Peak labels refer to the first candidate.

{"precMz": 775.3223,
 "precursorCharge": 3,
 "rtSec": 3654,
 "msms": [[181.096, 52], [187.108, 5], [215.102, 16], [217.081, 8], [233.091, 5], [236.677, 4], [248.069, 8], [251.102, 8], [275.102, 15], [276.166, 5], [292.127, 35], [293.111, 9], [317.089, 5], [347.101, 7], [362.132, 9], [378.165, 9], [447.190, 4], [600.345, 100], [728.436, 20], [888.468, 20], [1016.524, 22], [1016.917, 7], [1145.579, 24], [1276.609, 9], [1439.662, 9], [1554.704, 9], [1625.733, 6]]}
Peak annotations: 276.166 = y2 +TR; 600.345 = y5 +PQV; 728.436 = y6 +K; 888.468 = y7 +C(cam); 1016.524 = y8 +Q; 1145.579 = y9 +E; 1276.609 = y10 +M; 1439.662 = y11 +Y; 1554.704 = y12 +D; 1625.733 = y13 +A; 1016.917 = y16(2+) +SC(cam)C(cam); 292.127 = b2 +YQ; 275.102 = b2-NH3; 362.132 = b3-NH3; 248.069 = SC(cam) internal; 347.101 = C(cam)AD internal
Match: YQSC(cam)C(cam)ADYMEQC(cam)KPQVTR
Probability correct: 99%
Modified residues: carbamidomethylation on C4, carbamidomethylation on C5 and carbamidomethylation on C12
Theoretical neutral mass: 2322.9490 Da
Error: -1.7 ppm
Bonds covered: 11 of 17
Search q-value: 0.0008
Observed mass: 2322.945 Da
Order not shown by the fragments: Y1-Q2, S3-C5, P14-V16, T17-R18

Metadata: Digestion protease: trypsin. Acquired on Q Exactive Plus.